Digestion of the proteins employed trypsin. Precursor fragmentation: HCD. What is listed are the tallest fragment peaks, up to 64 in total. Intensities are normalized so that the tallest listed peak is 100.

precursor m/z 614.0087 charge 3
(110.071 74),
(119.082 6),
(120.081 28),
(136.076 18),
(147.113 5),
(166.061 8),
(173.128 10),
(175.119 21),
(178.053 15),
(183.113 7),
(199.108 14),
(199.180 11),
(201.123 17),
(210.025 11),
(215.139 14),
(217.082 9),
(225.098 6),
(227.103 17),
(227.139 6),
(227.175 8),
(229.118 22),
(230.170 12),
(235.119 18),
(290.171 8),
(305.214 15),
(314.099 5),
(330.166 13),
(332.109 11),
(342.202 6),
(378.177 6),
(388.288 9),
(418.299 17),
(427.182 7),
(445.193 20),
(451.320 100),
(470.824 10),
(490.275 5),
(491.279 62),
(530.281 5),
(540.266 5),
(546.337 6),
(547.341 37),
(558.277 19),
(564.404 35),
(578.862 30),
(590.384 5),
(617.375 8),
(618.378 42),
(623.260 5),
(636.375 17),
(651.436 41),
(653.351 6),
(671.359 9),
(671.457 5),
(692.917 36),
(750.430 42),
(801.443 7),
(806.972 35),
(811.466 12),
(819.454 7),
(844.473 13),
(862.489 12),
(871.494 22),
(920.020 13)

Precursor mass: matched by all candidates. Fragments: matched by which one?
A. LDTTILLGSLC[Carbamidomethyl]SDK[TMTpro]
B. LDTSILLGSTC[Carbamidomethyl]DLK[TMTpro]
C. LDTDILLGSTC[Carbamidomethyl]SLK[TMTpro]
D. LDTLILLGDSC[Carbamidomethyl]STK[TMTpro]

C: LDTDILLGSTC[Carbamidomethyl]SLK[TMTpro]. Matched b and y ions stand at 3 for A, 5 for B, 9 for C and 3 for D.

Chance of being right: 99%
Identified fragments: y1 = 451.32 | y3 = 651.44 | y2 = 564.40 | b2 = 229.12 | b4 = 445.19 | b5 = 558.28 | a2 = 201.12 | cleaved tag = 305.21 | b3 = 330.17 | y4 = 811.47 | int(DTD) = 332.11 | b6 = 671.36 | b4-H2O = 427.18 | int(DIL) = 342.20 | b6-H2O = 653.35 | b5-H2O = 540.27 | int(DTD-H2O) = 314.10 | a5 = 530.28